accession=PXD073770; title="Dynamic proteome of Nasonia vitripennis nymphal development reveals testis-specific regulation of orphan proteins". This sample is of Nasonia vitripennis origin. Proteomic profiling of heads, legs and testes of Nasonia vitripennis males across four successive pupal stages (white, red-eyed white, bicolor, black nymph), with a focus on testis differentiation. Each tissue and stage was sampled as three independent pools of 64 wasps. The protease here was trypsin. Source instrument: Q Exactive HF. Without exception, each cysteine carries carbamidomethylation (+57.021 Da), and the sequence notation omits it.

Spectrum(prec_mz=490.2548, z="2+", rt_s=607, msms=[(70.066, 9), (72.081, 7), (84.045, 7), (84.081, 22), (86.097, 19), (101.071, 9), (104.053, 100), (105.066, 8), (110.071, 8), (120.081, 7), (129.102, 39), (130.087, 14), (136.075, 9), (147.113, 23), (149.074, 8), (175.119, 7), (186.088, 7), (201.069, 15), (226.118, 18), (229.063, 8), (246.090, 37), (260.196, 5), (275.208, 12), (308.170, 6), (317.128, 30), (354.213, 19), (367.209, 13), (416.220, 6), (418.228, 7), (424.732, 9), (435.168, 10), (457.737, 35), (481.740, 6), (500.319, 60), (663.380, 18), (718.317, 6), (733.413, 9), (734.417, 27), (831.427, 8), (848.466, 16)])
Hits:
  MNAYPQKK, 0.99
Modified residues: none; Bond coverage: 6 of 7; Order not shown by the fragments: P5-Q6
Annotated peaks:
147.113  y1
275.208  y2
500.319  y4
663.380  y5
734.417  y6
848.466  y7
424.732  y7^2+
246.090  b2
317.128  b3
129.102  y1-H2O
130.087  y1-NH3
416.220  y7-NH3^2+
229.063  b2-NH3
481.740  prec-NH3^2+
186.088  internal NA
226.118  internal PQ
354.213  internal PQK
70.066  imm P
84.045  imm Q-NH3
84.081  imm K-NH3
101.071  imm Q
104.053  imm M
136.075  imm Y